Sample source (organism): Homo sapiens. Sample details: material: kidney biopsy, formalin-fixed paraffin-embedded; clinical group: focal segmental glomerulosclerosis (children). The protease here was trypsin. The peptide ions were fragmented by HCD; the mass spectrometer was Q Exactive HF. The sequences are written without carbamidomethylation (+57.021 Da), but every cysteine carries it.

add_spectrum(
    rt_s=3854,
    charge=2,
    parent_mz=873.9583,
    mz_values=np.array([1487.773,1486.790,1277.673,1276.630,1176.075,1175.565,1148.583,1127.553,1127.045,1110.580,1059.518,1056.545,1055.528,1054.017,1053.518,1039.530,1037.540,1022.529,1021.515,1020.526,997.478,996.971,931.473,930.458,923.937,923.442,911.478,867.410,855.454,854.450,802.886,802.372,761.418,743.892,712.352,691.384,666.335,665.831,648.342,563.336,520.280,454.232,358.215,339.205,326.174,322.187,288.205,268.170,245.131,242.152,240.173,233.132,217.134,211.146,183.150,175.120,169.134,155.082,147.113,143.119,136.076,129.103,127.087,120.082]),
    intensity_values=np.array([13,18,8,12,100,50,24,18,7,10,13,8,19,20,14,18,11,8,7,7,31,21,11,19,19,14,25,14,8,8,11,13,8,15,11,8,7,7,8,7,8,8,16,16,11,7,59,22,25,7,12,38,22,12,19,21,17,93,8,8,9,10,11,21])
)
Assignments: y1 = 147.113, y4 = 520.280, y5 = 648.342, y6 = 761.418, y8 = 1020.526, y10 = 1148.583, y11 = 1276.630, y13 = 1486.790, y13^2 = 743.892, b8 = 855.454, y1-H2O = 129.103, a2 = 233.132
Leading candidate: M(+15.99)LPLQGAQMLQMLEK - fairly confident, 90%
Modifications: oxidation on M1
Elemental formula: C75H131N19O22S3
Monoisotopic mass: 1745.8878 Da
Intensity explained: 15%
Backbone bonds with an ion: 9 of 14
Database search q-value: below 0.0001
Stretches of unproven order: M1-L2, P3-L4, G6-A7, M12-E14
Looks chimeric with: EFANIHPFVPLDQAQGYQQLFR/3 at m/z 873.45, with y1 = 175.120, y2 = 322.187, y4 = 563.336, y6 = 854.450, y7 = 911.478, y8 = 1039.530, b9 = 1055.528, y9 = 1110.580